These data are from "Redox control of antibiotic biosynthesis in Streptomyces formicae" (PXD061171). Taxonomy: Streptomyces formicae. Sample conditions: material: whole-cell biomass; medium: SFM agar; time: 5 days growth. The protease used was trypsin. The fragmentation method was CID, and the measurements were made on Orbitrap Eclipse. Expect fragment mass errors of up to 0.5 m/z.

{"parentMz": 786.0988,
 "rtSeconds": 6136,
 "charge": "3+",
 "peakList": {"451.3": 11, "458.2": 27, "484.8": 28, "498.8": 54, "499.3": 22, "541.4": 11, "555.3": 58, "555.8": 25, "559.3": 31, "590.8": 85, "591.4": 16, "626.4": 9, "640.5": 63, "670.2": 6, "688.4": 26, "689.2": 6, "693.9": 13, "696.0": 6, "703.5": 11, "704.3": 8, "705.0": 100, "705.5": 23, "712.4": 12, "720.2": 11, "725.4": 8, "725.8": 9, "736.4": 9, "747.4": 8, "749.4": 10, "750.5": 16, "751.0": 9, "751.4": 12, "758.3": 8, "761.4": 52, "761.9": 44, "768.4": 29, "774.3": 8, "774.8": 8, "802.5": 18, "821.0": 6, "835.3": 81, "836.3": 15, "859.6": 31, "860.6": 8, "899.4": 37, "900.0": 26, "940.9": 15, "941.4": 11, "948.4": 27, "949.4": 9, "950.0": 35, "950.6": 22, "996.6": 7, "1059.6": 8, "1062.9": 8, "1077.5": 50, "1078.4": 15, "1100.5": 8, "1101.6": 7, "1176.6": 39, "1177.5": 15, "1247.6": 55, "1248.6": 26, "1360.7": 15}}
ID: [TMTpro]-ELGVVGHLAVELFETPEGR, 99%
Modifications: a TMTpro tag on the N-terminus
Formula: C100[13C]7H171N25[15N]2O32
Precursor mass error: -0.6 ppm
Intensity explained: 70%
Cleavages seen: 13 of 18
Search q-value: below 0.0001
Protein match: N5-carboxyaminoimidazole ribonucleotide synthase (purK, A0A291Q8W7)
Location: 261-279
Organism: Streptomyces formicae
Observed mass: 2355.275 Da
Stretches of unproven order: E1-V4, P16-E17, G18-R19
What each peak is: y4 = 458.2, b7²⁺ = 498.8, b8²⁺ = 555.3, y5 = 559.3, b9²⁺ = 590.8, b10²⁺ = 640.5, y6-H2O = 670.2, y6 = 688.4, y6 13C = 689.2, b11-H2O²⁺ = 696.0, b4 = 703.5, b11²⁺ = 705.0, y13²⁺ = 749.4, b12²⁺ = 761.4, b5 = 802.5, y7 = 835.3, y7 13C = 836.3, b6 = 859.6, b6 13C = 860.6, b14²⁺ = 899.4, y8 = 948.4, y8 13C = 949.4, b15²⁺ = 950.0, b7 = 996.6, y9-H2O = 1059.6, b17²⁺ = 1062.9, y9 = 1077.5, y9 13C = 1078.4, y10 = 1176.6, y10 13C = 1177.5, y11 = 1247.6, y11 13C = 1248.6, y12 = 1360.7